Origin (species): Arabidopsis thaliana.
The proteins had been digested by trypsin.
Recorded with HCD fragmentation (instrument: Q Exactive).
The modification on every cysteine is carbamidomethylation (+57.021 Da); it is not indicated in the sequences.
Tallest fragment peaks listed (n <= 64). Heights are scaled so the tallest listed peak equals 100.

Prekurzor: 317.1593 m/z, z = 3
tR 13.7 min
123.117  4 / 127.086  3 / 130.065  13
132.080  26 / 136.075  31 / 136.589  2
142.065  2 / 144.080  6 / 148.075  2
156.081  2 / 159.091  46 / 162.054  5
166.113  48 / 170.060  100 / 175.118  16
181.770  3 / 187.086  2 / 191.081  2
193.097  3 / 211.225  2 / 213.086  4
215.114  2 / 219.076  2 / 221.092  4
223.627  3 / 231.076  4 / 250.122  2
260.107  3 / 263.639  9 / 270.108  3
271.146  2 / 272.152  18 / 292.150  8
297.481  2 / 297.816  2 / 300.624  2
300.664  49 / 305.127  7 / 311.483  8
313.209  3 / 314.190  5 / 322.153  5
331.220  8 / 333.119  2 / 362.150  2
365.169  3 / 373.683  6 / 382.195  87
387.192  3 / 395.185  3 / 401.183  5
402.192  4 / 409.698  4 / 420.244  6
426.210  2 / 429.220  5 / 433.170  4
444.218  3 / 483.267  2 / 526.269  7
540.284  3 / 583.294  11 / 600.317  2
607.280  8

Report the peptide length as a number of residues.
Peptide length = 7 residues.

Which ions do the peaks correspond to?
y1 +R at 175.118, y2 +R at 331.220, y2 2+ at 166.113, y3 2+ +D at 223.627, y4 2+ +P at 272.152, y4 3+ at 181.770, y5 +G at 600.317, y5 2+ at 300.664, y6 2+ +Y at 382.195, y2-H2O at 313.209, y2-NH3 at 314.190, y3-NH3 at 429.220, y3-NH3 2+ at 215.114, y4-NH3 at 526.269, y4-NH3 2+ at 263.639, y5-NH3 at 583.294, y5-NH3 2+ at 292.150, y6-NH3 2+ at 373.683, a2 at 322.153, p-NH3 3+ at 311.483, int YG-CO at 193.097, int PD at 213.086, int YG at 221.092, int GPD at 270.108, int GPDR at 426.210, int YGPD at 433.170, imm. Y at 136.075, imm. W at 159.091

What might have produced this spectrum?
{"WYGPDRR": "99%"}